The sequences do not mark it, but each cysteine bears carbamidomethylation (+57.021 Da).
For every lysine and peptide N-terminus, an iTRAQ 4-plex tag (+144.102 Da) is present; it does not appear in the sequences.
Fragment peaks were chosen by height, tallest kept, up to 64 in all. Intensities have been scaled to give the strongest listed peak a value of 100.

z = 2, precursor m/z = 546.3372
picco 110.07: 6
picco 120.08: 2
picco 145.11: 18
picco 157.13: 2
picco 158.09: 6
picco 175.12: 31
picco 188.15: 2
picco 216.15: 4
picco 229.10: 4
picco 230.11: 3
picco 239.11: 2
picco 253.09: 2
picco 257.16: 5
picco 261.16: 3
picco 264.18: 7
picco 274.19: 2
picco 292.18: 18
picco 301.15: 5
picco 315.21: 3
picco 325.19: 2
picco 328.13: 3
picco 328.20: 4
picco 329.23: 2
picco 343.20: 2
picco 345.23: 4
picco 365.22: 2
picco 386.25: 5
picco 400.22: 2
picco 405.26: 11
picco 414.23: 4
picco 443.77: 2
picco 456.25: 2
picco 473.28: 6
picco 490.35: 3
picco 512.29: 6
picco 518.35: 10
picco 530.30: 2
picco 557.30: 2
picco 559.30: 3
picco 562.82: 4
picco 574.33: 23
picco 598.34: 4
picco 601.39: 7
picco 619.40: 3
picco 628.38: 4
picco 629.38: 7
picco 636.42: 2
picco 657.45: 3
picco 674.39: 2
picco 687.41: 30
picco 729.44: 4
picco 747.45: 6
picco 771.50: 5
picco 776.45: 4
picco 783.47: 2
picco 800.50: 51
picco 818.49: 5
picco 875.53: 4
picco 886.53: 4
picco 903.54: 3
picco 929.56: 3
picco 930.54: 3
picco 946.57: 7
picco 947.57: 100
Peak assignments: 175.12 -> y1 +R, 274.19 -> y2 +V, 345.23 -> y3 +A, 473.28 -> y4 +Q, 574.33 -> y5 +T, 687.41 -> y6 +L, 800.50 -> y7 +L, 292.18 -> b1 +F, 405.26 -> b2 +L, 518.35 -> b3 +L, 619.40 -> b4 +T, 747.45 -> b5 +Q, 818.49 -> b6 +A, 158.09 -> y1-NH3, 257.16 -> y2-NH3, 328.20 -> y3-NH3, 456.25 -> y4-NH3, 557.30 -> y5-NH3, 783.47 -> y7-NH3, 601.39 -> b4-H2O, 729.44 -> b5-H2O, 264.18 -> a1, 490.35 -> a3, 230.11 -> int. TQ, 301.15 -> int. TQA, 325.19 -> int. LTQ-H2O, 343.20 -> int. LTQ, 400.22 -> int. TQAV, 414.23 -> int. LTQA, 120.08 -> immonium F, 145.11 -> cleaved tag
Leading candidate: FLLTQAVR, 0.99
Calculated monoisotopic mass: 1090.6621 Da
Mass error: -2.0 ppm
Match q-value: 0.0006
From protein: 26S proteasome non-ATPase regulatory subunit 3 (Psmd3, P14685)
Position in protein: 357-364
Protein's organism: Mus musculus
Cleavage: one end was not made by the enzyme

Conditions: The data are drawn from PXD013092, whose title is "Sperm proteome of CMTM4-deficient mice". Source organism: Mus musculus. Experimental condition: material: sperm; itraq mix: Cmtm4 knockout and wild type. The digest was prepared with trypsin. The mass spectrometer was Q Exactive.